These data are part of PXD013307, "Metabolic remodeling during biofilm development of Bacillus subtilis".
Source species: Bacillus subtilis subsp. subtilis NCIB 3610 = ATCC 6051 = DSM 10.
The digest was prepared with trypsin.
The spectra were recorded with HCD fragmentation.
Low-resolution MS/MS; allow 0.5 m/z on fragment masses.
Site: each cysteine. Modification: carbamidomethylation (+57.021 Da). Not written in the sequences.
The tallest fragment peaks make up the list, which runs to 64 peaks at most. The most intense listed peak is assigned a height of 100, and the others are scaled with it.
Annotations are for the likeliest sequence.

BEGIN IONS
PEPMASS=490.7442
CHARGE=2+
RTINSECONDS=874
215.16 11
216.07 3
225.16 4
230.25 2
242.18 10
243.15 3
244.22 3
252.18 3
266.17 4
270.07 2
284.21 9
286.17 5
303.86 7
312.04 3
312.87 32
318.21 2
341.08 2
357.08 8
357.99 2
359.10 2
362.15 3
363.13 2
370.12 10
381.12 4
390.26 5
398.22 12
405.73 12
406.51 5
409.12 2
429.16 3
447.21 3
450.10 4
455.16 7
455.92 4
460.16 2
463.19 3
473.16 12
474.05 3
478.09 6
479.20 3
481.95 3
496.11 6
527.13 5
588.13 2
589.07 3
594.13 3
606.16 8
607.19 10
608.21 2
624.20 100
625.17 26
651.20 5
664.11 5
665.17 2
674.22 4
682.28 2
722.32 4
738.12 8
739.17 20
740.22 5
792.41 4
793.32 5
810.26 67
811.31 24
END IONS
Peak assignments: 242.18: b3 | 266.17: y2-H2O | 284.21: y2 | 312.87: y5(2+) | 357.08: b4 | 357.99: b4 13C | 370.12: y6(2+) | 381.12: y3-NH3 | 398.22: y3 | 405.73: y7(2+) | 527.13: y4 | 606.16: y5-H2O | 607.19: y5-NH3 | 608.21: y5-NH3 13C | 624.20: y5 | 625.17: y5 13C | 722.32: y6-NH3 | 739.17: y6 | 740.22: y6 13C | 793.32: y7-NH3 | 810.26: y7 | 811.31: y7 13C
Candidates:
- AVADPENHK: 0.99
Modified residues: none; Chemical formula: C41H65N13O15; Explained intensity: 70%; Bond coverage: 6 of 8; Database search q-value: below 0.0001; Taxon: Bacillus subtilis; Precursor neutral mass: 979.474 Da